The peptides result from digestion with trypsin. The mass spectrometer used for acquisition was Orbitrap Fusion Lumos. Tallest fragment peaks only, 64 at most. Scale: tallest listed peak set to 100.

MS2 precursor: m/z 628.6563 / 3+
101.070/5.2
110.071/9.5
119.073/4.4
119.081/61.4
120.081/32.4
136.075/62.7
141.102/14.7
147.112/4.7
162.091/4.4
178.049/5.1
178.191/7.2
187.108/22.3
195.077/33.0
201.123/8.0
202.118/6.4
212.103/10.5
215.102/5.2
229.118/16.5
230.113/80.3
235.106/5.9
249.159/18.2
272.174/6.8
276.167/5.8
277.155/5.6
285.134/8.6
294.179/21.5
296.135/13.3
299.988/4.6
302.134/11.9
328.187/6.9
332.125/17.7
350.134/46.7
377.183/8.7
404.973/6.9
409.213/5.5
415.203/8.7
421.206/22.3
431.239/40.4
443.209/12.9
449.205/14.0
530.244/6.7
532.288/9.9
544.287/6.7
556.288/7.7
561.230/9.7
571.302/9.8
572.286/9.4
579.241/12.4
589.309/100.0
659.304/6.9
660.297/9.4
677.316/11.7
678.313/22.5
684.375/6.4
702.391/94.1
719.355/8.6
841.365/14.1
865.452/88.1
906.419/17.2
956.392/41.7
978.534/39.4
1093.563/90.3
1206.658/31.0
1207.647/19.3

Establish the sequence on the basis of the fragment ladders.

Precursor m/z 628.6563, charge 3+, neutral mass 1882.947 Da.

y ions, from the C-terminus, starting at water plus a proton (19.018):
y1 147.112: +128.094 = K
y2 294.179: +147.067 = F
y3 431.239: +137.060 = H
y4 532.288: +101.049 = T
y5 589.309: +57.021 = G
y6 702.391: +113.082 = L/I
y7 865.452: +163.061 = Y
y8 978.534: +113.082 = L/I
y9 1093.563: +115.029 = D
y10 1206.658: +113.095 = L/I
What is left from the last y ion to MH+: 677.30 = an unassigned stretch

b series | from N-terminus | start H+ (1.007):
b2 230.113: +229.106 = a gap that could be Q + T
b3 377.183: +147.070 = F
b5 579.241: +202.058 = a gap that could be A + M, or D + S
b6 678.313: +99.072 = V
b8 906.419: +228.106 = a gap that could be D + L/I, or E + V, or M + P

So far the sequence reads [229.106]F[202.058]VLDLYLGTHFK, with masses in place of the unread parts. L is written for L/I.

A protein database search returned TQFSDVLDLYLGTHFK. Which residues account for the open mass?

229.106 = TQ (calculated 229.106)
202.058 = SD (calculated 202.059)
Calculated mass 1882.947 Da; observed 1882.947 Da.

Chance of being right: 99%
Annotated peaks: 101.070 immonium Q, 110.071 immonium H, 120.081 immonium F, 136.075 immonium Y, 147.112 y1, 187.108 int. DV-CO, 201.123 int. LD-CO, 202.118 a2, 212.103 b2-H2O, 215.102 int. DV, 229.118 int. LD, 230.113 b2, 235.106 int. FS, 277.155 y2-NH3, 285.134 int. HF, 294.179 y2, 296.135 int. GTH, 302.134 int. SDV, 328.187 int. DVL, 332.125 int. FSD-H2O, 350.134 int. FSD, 377.183 b3, 431.239 y3, 443.209 int. DVLD, 449.205 int. FSDV, 532.288 y4, 561.230 b5-H2O, 571.302 y5-H2O, 572.286 y5-NH3, 579.241 b5, 589.309 y5, 660.297 b6-H2O, 678.313 b6, 684.375 y6-H2O, 702.391 y6, 865.452 y7, 906.419 b8, 978.534 y8, 1093.563 y9, 1206.658 y10